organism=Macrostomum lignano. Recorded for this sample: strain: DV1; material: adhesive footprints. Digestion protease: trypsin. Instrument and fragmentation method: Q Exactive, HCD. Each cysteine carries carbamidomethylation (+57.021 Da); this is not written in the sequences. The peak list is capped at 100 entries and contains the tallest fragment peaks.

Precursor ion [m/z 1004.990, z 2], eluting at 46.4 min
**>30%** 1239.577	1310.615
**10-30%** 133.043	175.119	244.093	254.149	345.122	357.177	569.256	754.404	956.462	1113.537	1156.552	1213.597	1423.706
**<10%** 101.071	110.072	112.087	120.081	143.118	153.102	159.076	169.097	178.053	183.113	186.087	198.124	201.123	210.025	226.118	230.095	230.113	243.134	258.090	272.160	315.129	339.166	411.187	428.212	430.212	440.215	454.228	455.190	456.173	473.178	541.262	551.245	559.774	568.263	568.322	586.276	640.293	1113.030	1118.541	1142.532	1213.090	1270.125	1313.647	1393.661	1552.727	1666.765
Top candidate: LSAANELAPADSDWFFVR - confident, 99%
Modified residues: none
Formula: C92H133N23O28
Monoisotopic mass: 2007.9690 Da
Intensity explained: 62%
Bonds covered: 11 of 17
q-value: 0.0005
Neutral mass: 2007.965 Da
Labelled peaks: 112.087: imm. R-NH3 | 120.081: imm. F | 159.076: internal-SA | 169.097: internal-AP | 175.119: y1 | 183.113: b2-H2O | 186.087: internal-AN | 201.123: b2 | 230.113: internal-SAA | 243.134: internal-EL | 244.093: internal-NE | 254.149: b3-H2O | 272.160: b3 | 315.129: internal-ANE | 339.166: internal-NEL-H2O | 357.177: internal-NEL | 428.212: internal-ANEL | 440.215: b5-NH3 | 568.322: y4 | 569.256: b6-NH3 | 586.276: b6 | 754.404: y5 | 956.462: y7 | 1142.532: y9 | 1239.577: y10 | 1310.615: y11 | 1423.706: y12 | 1552.727: y13